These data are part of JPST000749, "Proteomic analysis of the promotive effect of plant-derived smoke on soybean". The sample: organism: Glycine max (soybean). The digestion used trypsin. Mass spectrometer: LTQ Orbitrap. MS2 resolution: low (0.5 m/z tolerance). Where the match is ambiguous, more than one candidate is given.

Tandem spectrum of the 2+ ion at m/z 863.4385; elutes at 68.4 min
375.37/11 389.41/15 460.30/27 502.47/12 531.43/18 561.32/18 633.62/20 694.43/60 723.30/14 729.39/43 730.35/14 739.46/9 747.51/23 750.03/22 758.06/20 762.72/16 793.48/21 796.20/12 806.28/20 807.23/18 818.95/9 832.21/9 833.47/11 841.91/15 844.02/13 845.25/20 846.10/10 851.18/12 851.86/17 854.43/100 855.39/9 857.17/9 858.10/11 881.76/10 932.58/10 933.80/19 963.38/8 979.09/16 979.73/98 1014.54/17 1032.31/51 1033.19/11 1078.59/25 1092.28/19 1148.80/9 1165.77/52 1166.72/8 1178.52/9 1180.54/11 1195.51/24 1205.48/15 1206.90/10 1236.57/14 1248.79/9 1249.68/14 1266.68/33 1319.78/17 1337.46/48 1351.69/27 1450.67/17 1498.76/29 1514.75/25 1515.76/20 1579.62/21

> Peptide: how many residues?
16 residues long.

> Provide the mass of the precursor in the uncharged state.
It comes to 1724.862 Da, via (m/z − 1.00728) × 2.

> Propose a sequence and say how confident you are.
#1 NLFDASVDAVYAALEK - very strong, 99%

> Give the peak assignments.
y3: 389.41
y4: 460.30
y5: 531.43
y6: 694.43
y7: 793.48
y9: 979.73
y10: 1078.59
y11: 1165.77
y12: 1236.57
y13: 1351.69
y14: 1498.76
y14++: 750.03
b3: 375.37
b5: 561.32
b7: 747.51
b10: 1032.31
b11: 1195.51
b12: 1266.68
b13: 1337.46
b14: 1450.67
b15: 1579.62
b7-H2O: 729.39
b10-H2O: 1014.54
b11-NH3: 1178.52
b12-NH3: 1249.68
b13-H2O: 1319.78
precursor-H2O++: 854.43
b10 13C: 1033.19
y11 13C: 1166.72

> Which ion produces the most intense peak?
m/z 854.43 corresponds to precursor-H2O++, i.e. the whole peptide after loss of water.

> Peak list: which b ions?
b3, b5, b7, b10, b11, b12, b13, b14 and b15.

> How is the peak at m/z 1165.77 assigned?
The signal at m/z 1165.77 is annotated y11: the last 11 residues (SVDAVYAALEK), charge 1+.